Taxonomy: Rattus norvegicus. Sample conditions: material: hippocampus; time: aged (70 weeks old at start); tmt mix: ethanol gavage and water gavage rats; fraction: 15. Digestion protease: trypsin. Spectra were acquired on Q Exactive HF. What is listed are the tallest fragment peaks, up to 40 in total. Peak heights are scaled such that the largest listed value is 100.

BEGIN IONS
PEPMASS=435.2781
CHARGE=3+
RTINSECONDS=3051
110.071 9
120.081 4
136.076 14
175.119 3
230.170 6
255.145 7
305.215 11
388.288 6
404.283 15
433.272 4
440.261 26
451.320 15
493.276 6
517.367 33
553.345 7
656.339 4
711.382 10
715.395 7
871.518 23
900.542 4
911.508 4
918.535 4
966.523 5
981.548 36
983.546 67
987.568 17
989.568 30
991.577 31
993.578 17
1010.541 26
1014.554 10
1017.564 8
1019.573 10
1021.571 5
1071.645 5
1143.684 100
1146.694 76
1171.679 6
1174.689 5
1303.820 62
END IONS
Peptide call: [TMTpro]-VIPHLPAPR
Certainty: 0.90
Explained intensity: 24%
Precursor neutral mass: 1302.812 Da
Assignments: precursor (1303.820), b2 (517.367), y4 (440.261), b1 (404.283), tag ion (305.215), immonium H (110.071), y2-17 (255.145), y5 (553.345), y8 (900.542), y1 (175.119)